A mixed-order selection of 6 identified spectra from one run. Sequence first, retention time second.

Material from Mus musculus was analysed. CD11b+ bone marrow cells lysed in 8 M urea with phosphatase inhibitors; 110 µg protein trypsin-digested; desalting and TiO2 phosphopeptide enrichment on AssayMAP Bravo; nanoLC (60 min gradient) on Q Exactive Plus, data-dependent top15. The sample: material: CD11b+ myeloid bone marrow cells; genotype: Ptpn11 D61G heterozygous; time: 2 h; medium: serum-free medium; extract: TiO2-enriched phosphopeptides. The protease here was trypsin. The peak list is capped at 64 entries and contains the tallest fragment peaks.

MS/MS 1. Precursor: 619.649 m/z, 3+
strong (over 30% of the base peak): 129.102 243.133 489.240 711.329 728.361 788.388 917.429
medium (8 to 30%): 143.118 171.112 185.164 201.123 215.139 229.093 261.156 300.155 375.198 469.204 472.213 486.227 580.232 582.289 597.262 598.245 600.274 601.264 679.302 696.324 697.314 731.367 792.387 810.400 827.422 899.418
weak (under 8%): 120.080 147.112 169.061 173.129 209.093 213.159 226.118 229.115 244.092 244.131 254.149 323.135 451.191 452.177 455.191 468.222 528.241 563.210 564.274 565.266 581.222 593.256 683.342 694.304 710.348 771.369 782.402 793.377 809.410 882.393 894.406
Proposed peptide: LSNNGIEVIEGLENNNK
Confidence: high, 99%
Assignments: {"129.10": "y1-H2O", "143.12": "int(GI-CO)", "147.11": "y1", "171.11": "int(GI)", "173.13": "a2", "185.16": "int(VI-CO)", "201.12": "b2", "213.16": "int(VI)", "215.14": "int(IE-CO)", "229.09": "int(NN)", "229.12": "int(EV)", "243.13": "int(IE)", "244.09": "int(EN)", "244.13": "y2-NH3", "261.16": "y2", "300.16": "int(GIE)", "375.20": "y3", "468.22": "b5-H2O", "469.20": "b5-NH3", "472.21": "y4-NH3", "486.23": "b5", "489.24": "y4", "582.29": "b6-NH3", "600.27": "y5-H2O", "710.35": "b7-H2O", "711.33": "b7-NH3", "728.36": "b7", "731.37": "y6", "788.39": "y7", "809.41": "b8-H2O", "810.40": "b8-NH3", "827.42": "b8", "899.42": "y8-H2O", "917.43": "y8"}
Recorded at 54.4 min

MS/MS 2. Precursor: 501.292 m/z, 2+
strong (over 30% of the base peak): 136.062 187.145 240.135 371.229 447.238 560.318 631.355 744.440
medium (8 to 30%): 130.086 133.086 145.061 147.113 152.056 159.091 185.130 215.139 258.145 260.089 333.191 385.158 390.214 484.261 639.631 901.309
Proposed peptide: (carb)-TLLAIGGWK
Confidence: fairly high, 90%
Assignments: {"130.09": "y1-NH3", "145.06": "b1", "147.11": "y1", "159.09": "immonium W", "185.13": "int(LA)", "240.14": "b2-H2O", "258.15": "b2", "333.19": "y2", "371.23": "b3", "390.21": "y3", "447.24": "y4", "560.32": "y5", "631.36": "y6", "744.44": "y7"}
Recorded at 70.5 min

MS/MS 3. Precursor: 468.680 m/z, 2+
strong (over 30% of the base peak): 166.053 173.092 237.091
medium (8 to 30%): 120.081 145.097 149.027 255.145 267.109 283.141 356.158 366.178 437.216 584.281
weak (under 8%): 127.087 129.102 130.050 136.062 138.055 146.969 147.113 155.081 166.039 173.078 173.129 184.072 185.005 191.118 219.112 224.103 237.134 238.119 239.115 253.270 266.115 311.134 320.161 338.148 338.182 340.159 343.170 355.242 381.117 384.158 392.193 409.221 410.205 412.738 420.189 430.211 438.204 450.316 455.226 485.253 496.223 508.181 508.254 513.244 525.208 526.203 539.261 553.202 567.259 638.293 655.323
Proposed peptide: ATS(ph)NVFAM(ox)
Confidence: fairly high, 90%
Not ruled out: AT(ph)SNVFAM(ox) - very low, 5%
The peaks do not settle the modification site.
Assignments (first sequence): {"120.08": "immonium F", "145.10": "a2", "155.08": "b2-H2O", "166.05": "y1", "173.09": "b2", "191.12": "int(FA-CO)", "219.11": "int(FA)", "237.09": "y2", "320.16": "y3-CH4SO", "356.16": "b4-H3PO4", "381.12": "int(S(ph)NV)", "384.16": "y3", "455.23": "b5-H3PO4", "525.21": "a5", "553.20": "b5"}
Recorded at 53.6 min

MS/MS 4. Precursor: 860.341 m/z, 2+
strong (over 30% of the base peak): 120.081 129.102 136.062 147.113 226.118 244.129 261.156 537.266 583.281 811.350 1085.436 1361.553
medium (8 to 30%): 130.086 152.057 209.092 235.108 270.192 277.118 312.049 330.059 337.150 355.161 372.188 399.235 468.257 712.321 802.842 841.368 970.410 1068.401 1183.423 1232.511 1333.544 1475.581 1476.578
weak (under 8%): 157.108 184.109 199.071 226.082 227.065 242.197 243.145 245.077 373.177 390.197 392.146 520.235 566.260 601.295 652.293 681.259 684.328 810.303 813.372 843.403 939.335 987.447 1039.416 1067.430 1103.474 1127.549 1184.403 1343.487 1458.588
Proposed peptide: RIES(ph)DEEEDFENK
Confidence: high, 99%
Assignments: {"120.08": "immonium F", "129.10": "y1-H2O", "130.09": "y1-NH3", "147.11": "y1", "227.07": "int(DE-H2O)", "242.20": "a2", "243.15": "y2-H2O", "244.13": "y2-NH3", "245.08": "int(DE)", "261.16": "y2", "270.19": "b2", "277.12": "int(FE)", "372.19": "y3-H2O", "390.20": "y3", "392.15": "int(EDF)", "399.24": "b3", "468.26": "b4-H3PO4", "520.24": "y4-NH3", "537.27": "y4", "583.28": "b5-H3PO4", "652.29": "y5", "681.26": "b5", "712.32": "b6-H3PO4", "810.30": "b6", "811.35": "parent-H3PO4^2+", "841.37": "b7-H3PO4", "939.34": "b7", "970.41": "b8-H3PO4", "1039.42": "y8", "1085.44": "b9-H3PO4", "1183.42": "b9", "1232.51": "b10-H3PO4", "1361.55": "b11-H3PO4", "1475.58": "b12-H3PO4", "1476.58": "b12-H3PO4 13C"}
Recorded at 37.5 min

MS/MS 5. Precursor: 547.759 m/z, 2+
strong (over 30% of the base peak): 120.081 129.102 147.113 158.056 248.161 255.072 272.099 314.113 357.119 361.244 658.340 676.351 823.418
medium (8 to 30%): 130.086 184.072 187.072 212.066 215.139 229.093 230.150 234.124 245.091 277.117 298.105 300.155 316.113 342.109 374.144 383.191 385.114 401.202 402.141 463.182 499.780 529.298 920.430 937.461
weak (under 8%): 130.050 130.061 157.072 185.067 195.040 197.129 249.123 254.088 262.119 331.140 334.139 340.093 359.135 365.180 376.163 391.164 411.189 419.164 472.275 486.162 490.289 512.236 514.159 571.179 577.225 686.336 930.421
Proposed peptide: (carb)-NNFEGEITK
Confidence: fairly high, 90%
Assignments: {"120.08": "immonium F", "129.10": "y1-H2O", "130.06": "a1", "130.09": "y1-NH3", "147.11": "y1", "158.06": "b1", "187.07": "int(EG)", "197.13": "int(IT-H2O)", "215.14": "int(IT)", "230.15": "y2-H2O", "234.12": "int(NF-CO)", "248.16": "y2", "249.12": "int(FE-CO)", "254.09": "b2-H2O", "255.07": "b2-NH3", "262.12": "int(NF)", "272.10": "b2", "277.12": "int(FE)", "298.11": "int(EGE-H2O)", "300.16": "int(GEI)", "316.11": "int(EGE)", "334.14": "int(FEG)", "361.24": "y3", "391.16": "int(NFE)", "401.20": "int(GEIT)", "402.14": "b3-NH3", "419.16": "b3", "463.18": "int(FEGE)", "472.28": "y4-H2O", "490.29": "y4", "529.30": "y5-H2O", "658.34": "y6-H2O", "676.35": "y6", "823.42": "y7", "920.43": "y8-NH3", "937.46": "y8"}
Recorded at 45.1 min

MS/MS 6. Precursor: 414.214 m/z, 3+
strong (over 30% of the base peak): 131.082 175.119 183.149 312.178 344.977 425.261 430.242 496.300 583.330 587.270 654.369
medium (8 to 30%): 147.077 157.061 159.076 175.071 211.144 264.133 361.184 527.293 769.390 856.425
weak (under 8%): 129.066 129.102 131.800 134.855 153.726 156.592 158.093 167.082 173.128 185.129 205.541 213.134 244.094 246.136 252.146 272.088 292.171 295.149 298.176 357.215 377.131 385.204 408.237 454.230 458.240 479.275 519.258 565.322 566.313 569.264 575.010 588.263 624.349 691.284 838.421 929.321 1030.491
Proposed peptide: PLSSSDASALHR
Confidence: high, 99%
Assignments: {"131.08": "int(AS-CO)", "147.08": "int(SS-CO)", "156.59": "y2^2+", "157.06": "int(SS-H2O)", "158.09": "y1-NH3", "159.08": "int(AS)", "175.07": "int(SS)", "175.12": "y1", "183.15": "a2", "185.13": "int(AL)", "211.14": "b2", "213.13": "y3^2+", "292.17": "y5^2+", "295.15": "y2-NH3", "298.18": "b3", "312.18": "y2", "357.22": "a4", "377.13": "int(SSSD)", "385.20": "b4", "408.24": "y3-NH3", "425.26": "y3", "454.23": "b5-H2O", "479.28": "y4-NH3", "496.30": "y4", "565.32": "y5-H2O", "566.31": "y5-NH3", "569.26": "b6-H2O", "583.33": "y5", "587.27": "b6", "654.37": "y6", "769.39": "y7", "838.42": "y8-H2O", "856.43": "y8", "1030.49": "y10"}
Recorded at 29.9 min